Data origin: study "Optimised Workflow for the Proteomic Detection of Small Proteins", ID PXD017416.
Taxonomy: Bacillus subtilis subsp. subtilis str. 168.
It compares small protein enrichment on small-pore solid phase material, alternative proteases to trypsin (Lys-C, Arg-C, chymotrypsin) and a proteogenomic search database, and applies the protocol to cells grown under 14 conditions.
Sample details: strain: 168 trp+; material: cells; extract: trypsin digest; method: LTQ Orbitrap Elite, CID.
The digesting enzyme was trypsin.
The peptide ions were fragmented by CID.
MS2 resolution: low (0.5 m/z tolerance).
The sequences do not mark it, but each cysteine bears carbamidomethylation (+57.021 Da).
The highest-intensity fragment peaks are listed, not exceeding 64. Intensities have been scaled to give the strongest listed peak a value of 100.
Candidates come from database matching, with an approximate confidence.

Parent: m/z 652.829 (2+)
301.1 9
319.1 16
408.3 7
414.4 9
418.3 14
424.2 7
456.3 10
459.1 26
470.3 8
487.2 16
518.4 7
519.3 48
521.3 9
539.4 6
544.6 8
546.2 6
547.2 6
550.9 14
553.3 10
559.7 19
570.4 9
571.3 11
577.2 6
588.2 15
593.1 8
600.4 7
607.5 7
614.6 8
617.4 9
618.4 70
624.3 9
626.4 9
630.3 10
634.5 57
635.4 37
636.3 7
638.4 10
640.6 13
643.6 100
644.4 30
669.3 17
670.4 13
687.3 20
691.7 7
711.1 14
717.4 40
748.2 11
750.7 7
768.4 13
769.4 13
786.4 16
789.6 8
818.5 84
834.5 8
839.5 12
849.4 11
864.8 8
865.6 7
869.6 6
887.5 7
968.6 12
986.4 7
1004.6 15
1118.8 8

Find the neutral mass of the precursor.
A neutral mass of 1303.643 Da follows from (m/z − 1.00728) × 2.

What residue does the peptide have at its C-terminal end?
Lysine (K)

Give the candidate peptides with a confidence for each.
ADNWTVVTVDGK
ID confidence: 99%

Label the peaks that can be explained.
301.1 = b3, 319.1 = y3, 418.3 = y4, 459.1 = a4, 470.3 = b4-NH3, 487.2 = b4, 519.3 = y5, 571.3 = b5-NH3, 588.2 = b5, 600.4 = y6-H2O, 617.4 = y11^2, 618.4 = y6, 643.6 = parent-H2O^2, 669.3 = b6-H2O, 687.3 = b6, 717.4 = y7, 768.4 = b7-H2O, 769.4 = b7-NH3, 786.4 = b7, 818.5 = y8, 869.6 = b8-H2O, 887.5 = b8, 968.6 = b9-H2O, 986.4 = b9, 1004.6 = y9

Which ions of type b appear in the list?
b3, b4, b5, b6, b7, b8 and b9.

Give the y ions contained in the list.
y3, y4, y5, y6, y7, y8, y9 and y11.

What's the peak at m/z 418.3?
The identity of the m/z 418.3 peak is y4: the last 4 residues (VDGK), charge 1+.